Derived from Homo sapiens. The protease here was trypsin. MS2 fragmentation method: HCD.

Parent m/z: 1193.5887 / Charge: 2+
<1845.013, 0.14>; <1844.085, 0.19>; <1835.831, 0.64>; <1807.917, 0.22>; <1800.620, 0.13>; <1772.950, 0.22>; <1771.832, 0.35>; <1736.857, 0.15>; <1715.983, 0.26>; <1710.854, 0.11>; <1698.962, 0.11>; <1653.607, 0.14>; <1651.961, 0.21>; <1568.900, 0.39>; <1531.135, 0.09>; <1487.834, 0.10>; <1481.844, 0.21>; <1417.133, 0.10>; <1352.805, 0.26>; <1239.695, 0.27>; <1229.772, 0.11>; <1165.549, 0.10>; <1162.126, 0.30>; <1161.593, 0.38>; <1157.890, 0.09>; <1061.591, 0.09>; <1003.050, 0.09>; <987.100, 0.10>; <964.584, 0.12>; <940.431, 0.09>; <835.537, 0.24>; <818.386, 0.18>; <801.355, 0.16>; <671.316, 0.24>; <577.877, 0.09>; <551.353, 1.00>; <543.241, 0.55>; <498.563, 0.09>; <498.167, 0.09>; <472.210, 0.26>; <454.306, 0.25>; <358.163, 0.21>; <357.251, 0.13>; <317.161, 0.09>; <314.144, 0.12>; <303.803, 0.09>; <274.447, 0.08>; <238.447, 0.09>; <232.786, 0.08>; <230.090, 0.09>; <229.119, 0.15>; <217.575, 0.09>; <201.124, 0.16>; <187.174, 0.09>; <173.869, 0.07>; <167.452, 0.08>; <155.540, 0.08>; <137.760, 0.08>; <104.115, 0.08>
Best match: DLENAQFSEIQM[Oxidation]ERQPPPLK
Conf.: probable
Could also be: none
Modifications: oxidation on M12; Molecular formula: C103H164N28O35S; Monoisotopic mass: 2385.1635 Da; Precursor error: -0.3 ppm; Explained intensity: 39%; Source protein: Thiol S-methyltransferase TMT1B (TMT1B, Q6UX53); Residues: 211-230; Species: Homo sapiens; Measured neutral mass: 2385.163 Da
Assigned peaks:
* 201.12 = a2
* 229.12 = b2
* 357.25 = y3
* 358.16 = b3
* 454.31 = y4
* 472.21 = b4
* 543.24 = b5
* 551.35 = y5
* 801.36 = b7-NH3
* 1161.59 = parent-CH4SO^2+
* 1771.83 = b15-CH4SO
* 1835.83 = b15